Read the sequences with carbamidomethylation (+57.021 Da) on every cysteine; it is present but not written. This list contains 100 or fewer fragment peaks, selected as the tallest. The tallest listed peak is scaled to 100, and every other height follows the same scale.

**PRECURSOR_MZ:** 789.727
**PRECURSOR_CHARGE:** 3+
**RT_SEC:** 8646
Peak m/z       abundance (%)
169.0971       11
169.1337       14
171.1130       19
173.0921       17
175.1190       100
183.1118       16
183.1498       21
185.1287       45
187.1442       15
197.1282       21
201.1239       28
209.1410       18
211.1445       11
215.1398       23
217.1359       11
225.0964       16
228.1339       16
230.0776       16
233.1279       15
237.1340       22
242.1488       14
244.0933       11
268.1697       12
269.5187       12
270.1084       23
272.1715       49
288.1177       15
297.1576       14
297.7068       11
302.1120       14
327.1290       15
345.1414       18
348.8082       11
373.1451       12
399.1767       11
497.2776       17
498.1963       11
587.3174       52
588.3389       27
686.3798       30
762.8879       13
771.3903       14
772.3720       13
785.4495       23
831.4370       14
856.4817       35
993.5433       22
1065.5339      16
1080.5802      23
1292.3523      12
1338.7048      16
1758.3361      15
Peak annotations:
175.1190 y1
587.3174 y5
686.3798 y6
785.4495 y7
856.4817 y8
993.5433 y9
497.2776 y9++
1080.5802 y10
185.1287 b2
268.1697 b3-H2O
270.1084 internal ATD-H2O
288.1177 internal ATD
345.1414 internal SDAA
Call: IATDWAADVSDAASHAVVPLSDR (prob. 90%)
Modifications: none
Formula: C102H159N29O36
Intensity explained: 40%
Backbone bonds with an ion: 8 of 22
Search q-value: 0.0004
From protein: Radial spoke protein 10 (CHLRE_16g690450v5, A0A2K3CU78)
Observed mass: 2366.159 Da
Order taken from the database: I1-A2, T3-A13, P19-D22

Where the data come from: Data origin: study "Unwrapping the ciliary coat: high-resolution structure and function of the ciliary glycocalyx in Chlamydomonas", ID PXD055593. Source species: Chlamydomonas reinhardtii. Proteins were cut into peptides with trypsin. Run on Q Exactive HF, fragmented with HCD.